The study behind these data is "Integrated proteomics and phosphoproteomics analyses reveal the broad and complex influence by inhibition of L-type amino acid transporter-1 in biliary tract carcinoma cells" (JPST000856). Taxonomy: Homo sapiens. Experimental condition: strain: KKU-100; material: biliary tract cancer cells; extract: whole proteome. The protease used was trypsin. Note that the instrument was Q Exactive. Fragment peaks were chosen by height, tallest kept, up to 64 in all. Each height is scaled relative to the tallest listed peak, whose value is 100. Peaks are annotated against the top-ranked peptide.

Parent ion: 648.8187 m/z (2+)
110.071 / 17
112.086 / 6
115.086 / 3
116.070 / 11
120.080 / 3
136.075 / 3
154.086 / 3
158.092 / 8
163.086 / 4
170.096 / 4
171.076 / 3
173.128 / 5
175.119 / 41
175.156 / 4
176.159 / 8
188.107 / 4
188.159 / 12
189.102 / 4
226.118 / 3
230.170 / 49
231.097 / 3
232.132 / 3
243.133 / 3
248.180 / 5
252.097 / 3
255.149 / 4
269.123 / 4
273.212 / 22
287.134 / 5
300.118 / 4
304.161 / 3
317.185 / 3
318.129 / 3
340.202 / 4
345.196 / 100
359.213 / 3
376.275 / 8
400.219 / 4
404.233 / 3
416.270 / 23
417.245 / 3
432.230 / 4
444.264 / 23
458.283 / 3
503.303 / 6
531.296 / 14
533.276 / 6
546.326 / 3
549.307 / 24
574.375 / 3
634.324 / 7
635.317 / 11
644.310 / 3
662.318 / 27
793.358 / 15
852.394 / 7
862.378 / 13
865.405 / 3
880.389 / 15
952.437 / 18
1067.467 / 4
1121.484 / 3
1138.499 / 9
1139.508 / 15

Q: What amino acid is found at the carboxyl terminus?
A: Arginine, R.

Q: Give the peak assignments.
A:
175.119 y1 +R
304.161 y2 +E
417.245 y3 +L
635.317 y5 +MS
865.405 y7 +TE
952.437 y8 +S
345.196 b1 +[TMT6plex]-D
432.230 b2 +S
533.276 b3 +T
662.318 b4 +E
793.358 b5 +M
880.389 b6 +S
158.092 y1-NH3
287.134 y2-NH3
400.219 y3-NH3
644.310 b4-H2O
862.378 b6-H2O
404.233 a2
634.324 a4
852.394 a6
231.097 int TE
243.133 int LE
300.118 int STE-H2O
318.129 int STE
112.086 immonium R-NH3
230.170 whole tag

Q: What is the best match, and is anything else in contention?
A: [TMT6plex]-DSTEMSLER, very strong